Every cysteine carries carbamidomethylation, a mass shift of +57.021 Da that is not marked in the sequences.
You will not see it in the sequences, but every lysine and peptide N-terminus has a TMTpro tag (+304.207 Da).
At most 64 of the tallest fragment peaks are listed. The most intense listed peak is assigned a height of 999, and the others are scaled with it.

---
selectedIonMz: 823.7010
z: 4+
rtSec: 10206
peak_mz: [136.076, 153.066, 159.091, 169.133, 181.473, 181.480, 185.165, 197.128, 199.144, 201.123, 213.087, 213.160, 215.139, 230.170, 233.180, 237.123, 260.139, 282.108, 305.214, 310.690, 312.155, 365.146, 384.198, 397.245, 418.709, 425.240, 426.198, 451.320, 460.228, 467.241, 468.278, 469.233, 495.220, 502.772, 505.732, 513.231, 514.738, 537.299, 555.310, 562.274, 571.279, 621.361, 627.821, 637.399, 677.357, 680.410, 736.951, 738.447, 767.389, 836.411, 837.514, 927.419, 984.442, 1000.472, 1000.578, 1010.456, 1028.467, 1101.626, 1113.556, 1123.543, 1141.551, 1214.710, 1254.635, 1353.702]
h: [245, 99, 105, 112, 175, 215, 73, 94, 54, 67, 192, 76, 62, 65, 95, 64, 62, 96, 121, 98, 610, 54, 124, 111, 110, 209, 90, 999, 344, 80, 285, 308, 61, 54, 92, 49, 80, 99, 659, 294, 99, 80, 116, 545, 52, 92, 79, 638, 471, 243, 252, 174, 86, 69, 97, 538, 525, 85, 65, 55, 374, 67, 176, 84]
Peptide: YSPDCTIIVVSNPVDILTYVTWK
How sure: confident
Mods: only the fixed ones; Monoisotopic mass: 3290.7758 Da; Precursor error: -0.3 ppm; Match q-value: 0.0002; Protein: L-lactate dehydrogenase B chain (Ldhb, P16125); Taxon: Mus musculus; Measured neutral mass: 3290.775 Da
Marked peaks: 451.320 -> y1, 637.399 -> y2, 738.447 -> y3, 837.514 -> y4, 1000.578 -> y5, 1101.626 -> y6, 1214.710 -> y7, 468.278 -> b1, 555.310 -> b2, 767.389 -> b4, 927.419 -> b5, 1028.467 -> b6, 1141.551 -> b7, 1254.635 -> b8, 1353.702 -> b9, 310.690 -> y2-NH3++, 537.299 -> b2-H2O, 1010.456 -> b6-H2O, 1123.543 -> b7-H2O, 1000.472 -> a6, 1113.556 -> a7, 169.133 -> internal PV-CO, 185.165 -> internal IV-CO, 197.128 -> internal PV, 199.144 -> internal VV, 201.123 -> internal VT, 213.087 -> internal PD, 213.160 -> internal IV, 215.139 -> internal TI, 312.155 -> internal PVD, 425.240 -> internal PVDI, 426.198 -> internal NPVD, 136.076 -> immonium Y, 159.091 -> immonium W, 305.214 -> cleaved tag

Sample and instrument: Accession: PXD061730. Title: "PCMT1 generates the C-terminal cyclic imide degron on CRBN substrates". Species listed for the study: Homo sapiens and Mus musculus. Experimental condition: run type: fraction series; material: hippocampus; tmt channels: wild type and Crbn knockout mice (4 each); fraction: 10. Cleaved with trypsin. Fragmentation: HCD; instrument: Orbitrap Eclipse.